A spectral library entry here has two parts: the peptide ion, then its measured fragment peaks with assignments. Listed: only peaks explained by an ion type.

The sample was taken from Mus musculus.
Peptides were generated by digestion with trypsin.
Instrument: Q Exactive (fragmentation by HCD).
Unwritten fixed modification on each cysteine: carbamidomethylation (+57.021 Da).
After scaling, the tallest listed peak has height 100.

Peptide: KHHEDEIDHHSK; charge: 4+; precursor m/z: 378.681
110.071 100 immonium H
129.102 28 y1-H2O
130.086 9 y1-NH3
147.113 12 y1
177.102 4 y3-H2O++
186.106 10 y3++
216.135 3 y2-H2O
217.082 2 int(ED-CO)
225.098 11 int(HS)
227.066 2 int(ED-H2O)
234.145 8 y2
245.076 4 int(ED)
245.629 2 y4-H2O++
247.130 2 int(HH-CO)
249.098 2 int(HE-H2O)
249.135 10 b2-NH3
253.093 3 int(DH)
254.635 9 y4++
258.122 2 b4-NH3++
266.161 2 b2
267.108 3 int(HE)
275.125 13 int(HH)
315.637 6 b5-NH3++
324.148 2 b5++
353.194 4 y3-H2O
354.176 2 y3-NH3
371.204 9 y3
374.423 4 p-NH3++++
374.675 6 p-NH3++++ iso1
382.137 2 int(HED)
386.196 2 b3-NH3
390.151 2 int(DHH)
416.186 2 y10+++
455.869 3 b11+++
461.873 4 y11+++
494.213 2 b8-NH3++
508.265 3 y4
511.177 2 int(HEDE)
519.194 3 int(HHED)
605.281 2 y5-H2O
623.292 4 y5
759.304 3 b6-NH3
ID confidence: firm, 99%

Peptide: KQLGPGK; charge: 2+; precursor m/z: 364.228
70.065 20 immonium P
84.045 4 immonium Q-NH3
84.081 100 immonium K-NH3
86.097 7 immonium L/I
101.071 5 immonium Q
101.108 8 a1
129.102 62 y1-H2O
130.086 12 y1-NH3
147.113 28 y1
186.124 2 y2-H2O
204.135 6 y2
239.151 3 b2-H2O
240.134 7 b2-NH3
257.162 2 b2
283.180 3 y3-H2O
299.173 1 int(QLG)
301.188 10 y3
340.199 2 y4-H2O
353.220 1 b3-NH3
355.714 20 p-NH3++
358.209 15 y4
370.247 1 b3
410.245 1 b4-NH3
427.270 2 b4
471.293 13 y5
563.336 1 b6-H2O
581.340 4 b6
582.332 10 y6-NH3
599.352 9 y6
ID confidence: firm, 99%

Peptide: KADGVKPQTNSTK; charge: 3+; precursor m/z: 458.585
101.071 3 immonium Q
101.107 5 a1
129.102 100 y1-H2O
130.086 13 y1-NH3
147.113 22 y1
182.128 1 b2-H2O
183.113 3 b2-NH3
200.139 2 b2
225.124 2 y4++
230.150 1 y2-H2O
244.093 4 int(ADG)
248.161 4 y2
297.155 3 b3-H2O
315.167 5 b3
327.166 1 int(PQT)
335.194 1 y3
343.163 3 int(ADGV)
355.161 1 b4-NH3
379.687 2 y7-NH3++
388.201 7 y7++
443.261 2 a5
449.241 2 y4
452.250 4 y8++
452.911 9 p-NH3+++
471.259 5 b5
530.294 3 y10++
530.795 3 y10++ iso1
550.285 4 y5
587.808 6 y11++
614.316 2 b12++
623.324 13 y12++
660.327 2 y6-H2O
661.320 2 y6-NH3
678.342 2 y6
757.380 1 y7-H2O
758.376 3 y7-NH3
775.395 18 y7
903.489 2 y8
ID confidence: firm, 99%